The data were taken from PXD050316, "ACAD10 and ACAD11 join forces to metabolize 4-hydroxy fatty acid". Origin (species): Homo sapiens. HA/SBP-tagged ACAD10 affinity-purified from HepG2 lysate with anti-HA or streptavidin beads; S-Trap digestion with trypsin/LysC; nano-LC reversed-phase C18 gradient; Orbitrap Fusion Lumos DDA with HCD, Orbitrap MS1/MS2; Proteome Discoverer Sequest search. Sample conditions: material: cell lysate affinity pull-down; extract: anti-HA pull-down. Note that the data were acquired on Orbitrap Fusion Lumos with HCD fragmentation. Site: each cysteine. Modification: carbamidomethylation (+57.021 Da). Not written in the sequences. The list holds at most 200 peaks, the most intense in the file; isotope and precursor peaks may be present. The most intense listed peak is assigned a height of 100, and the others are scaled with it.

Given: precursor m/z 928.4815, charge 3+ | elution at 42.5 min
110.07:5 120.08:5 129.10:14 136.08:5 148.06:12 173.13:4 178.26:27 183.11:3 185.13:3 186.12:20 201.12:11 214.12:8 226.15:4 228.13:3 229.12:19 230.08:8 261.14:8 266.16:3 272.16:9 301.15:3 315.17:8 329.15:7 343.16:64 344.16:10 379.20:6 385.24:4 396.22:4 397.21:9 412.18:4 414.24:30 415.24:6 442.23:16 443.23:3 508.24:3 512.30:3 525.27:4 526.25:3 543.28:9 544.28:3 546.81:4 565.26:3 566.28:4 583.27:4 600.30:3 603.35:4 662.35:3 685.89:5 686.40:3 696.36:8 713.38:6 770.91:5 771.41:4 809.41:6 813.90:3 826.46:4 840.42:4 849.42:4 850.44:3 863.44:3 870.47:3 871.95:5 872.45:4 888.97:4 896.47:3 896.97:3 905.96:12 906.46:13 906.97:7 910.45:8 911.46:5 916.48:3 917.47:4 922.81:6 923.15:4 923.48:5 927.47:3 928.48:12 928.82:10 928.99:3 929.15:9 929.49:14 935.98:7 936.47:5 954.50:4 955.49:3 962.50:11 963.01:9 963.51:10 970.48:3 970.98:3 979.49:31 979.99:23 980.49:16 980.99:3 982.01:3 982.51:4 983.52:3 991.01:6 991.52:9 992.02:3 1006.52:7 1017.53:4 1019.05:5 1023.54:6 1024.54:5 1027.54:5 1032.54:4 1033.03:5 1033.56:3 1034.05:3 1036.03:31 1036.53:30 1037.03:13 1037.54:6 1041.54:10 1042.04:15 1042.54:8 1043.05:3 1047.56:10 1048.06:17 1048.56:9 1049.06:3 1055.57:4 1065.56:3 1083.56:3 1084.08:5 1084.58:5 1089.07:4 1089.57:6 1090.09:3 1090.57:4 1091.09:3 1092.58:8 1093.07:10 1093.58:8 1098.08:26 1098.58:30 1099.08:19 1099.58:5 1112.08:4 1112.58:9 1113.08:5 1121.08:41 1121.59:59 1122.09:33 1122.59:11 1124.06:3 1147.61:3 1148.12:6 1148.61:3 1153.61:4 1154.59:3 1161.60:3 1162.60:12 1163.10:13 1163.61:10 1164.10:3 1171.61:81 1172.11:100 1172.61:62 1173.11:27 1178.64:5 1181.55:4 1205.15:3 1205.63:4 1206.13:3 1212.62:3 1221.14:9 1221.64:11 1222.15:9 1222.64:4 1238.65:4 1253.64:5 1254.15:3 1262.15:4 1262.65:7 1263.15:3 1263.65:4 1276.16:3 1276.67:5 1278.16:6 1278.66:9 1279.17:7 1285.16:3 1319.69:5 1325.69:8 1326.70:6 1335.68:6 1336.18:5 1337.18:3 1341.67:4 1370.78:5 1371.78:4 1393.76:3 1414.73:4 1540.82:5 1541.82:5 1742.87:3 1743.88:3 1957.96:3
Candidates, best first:
#1 LDNVTGLLSQSDSKSSKLTKDFSALE (0.99)
Molecular formula: C119H199N31O45 | Calculated mass: 2782.4236 Da | Intensity explained: 68% | Protein: Myosin-9 (MYH9, P35579) | Precursor neutral mass: 2782.423 Da
Ion assignments:
120.08  imm F
148.06  y1
185.13  int(AL)
186.12  int(NV-CO)
201.12  a2
214.12  int(NV)
229.12  b2
230.08  int(DN)
261.14  y2
272.16  int(TGL)
315.17  a3
329.15  int(DNV)
343.16  b3
344.16  b3 isotope
385.24  int(TGLL)
414.24  a4
415.24  a4 isotope
442.23  b4
443.23  b4 isotope
525.27  b5-H2O
526.25  b5-NH3
543.28  b5
544.28  b5 isotope
566.28  y5
583.27  b6-NH3
600.30  b6
696.36  b7-NH3
713.38  b7
770.91  y14^2+
771.41  y14^2+ isotope
826.46  b8
871.95  y16^2+
872.45  y16^2+ isotope
896.47  b9-NH3
910.45  y8
911.46  y8 isotope
922.81  precursor-NH3^3+
923.15  precursor-NH3^3+ isotope
923.48  precursor-NH3^3+ 2nd isotope
928.48  precursor^3+
928.82  precursor^3+ isotope
929.15  precursor^3+ 2nd isotope
929.49  precursor^3+ 3rd isotope
935.98  y17^2+
936.47  y17^2+ isotope
970.48  y18-H2O^2+
970.98  y18-H2O^2+ isotope
979.49  y18^2+
979.99  y18^2+ isotope
980.49  y18^2+ 2nd isotope
980.99  y18^2+ 3rd isotope
1023.54  y9
1024.54  y9 isotope
1036.03  y19^2+
1036.53  y19^2+ isotope
1037.03  y19^2+ 2nd isotope
1037.54  y19^2+ 3rd isotope
1083.56  y20-H2O^2+
1092.58  y20^2+
1093.07  y20^2+ isotope
1093.58  y20^2+ 2nd isotope
1112.08  y21-H2O^2+
1112.58  y21-NH3^2+
1113.08  y21-NH3^2+ isotope
1121.08  y21^2+
1121.59  y21^2+ isotope
1122.09  y21^2+ 2nd isotope
1122.59  y21^2+ 3rd isotope
1162.60  y22-H2O^2+
1163.10  y22-H2O^2+ isotope
1163.61  y22-H2O^2+ 2nd isotope
1164.10  y22-H2O^2+ 3rd isotope
1171.61  y22^2+
1172.11  y22^2+ isotope
1172.61  y22^2+ 2nd isotope
1173.11  y22^2+ 3rd isotope
1212.62  y23-NH3^2+
1221.14  y23^2+
1221.64  y23^2+ isotope
1222.15  y23^2+ 2nd isotope
1222.64  y23^2+ 3rd isotope
1238.65  y11
1253.64  b24-NH3^2+
1254.15  b24-NH3^2+ isotope
1262.15  b24^2+
1262.65  b24^2+ isotope
1263.15  b24^2+ 2nd isotope
1263.65  b24^2+ 3rd isotope
1278.16  y24^2+
1278.66  y24^2+ isotope
1279.17  y24^2+ 2nd isotope
1325.69  y12
1326.70  y12 isotope
1335.68  y25^2+
1336.18  y25^2+ isotope
1540.82  y14
1541.82  y14 isotope
1742.87  y16
1743.88  y16 isotope
1957.96  y18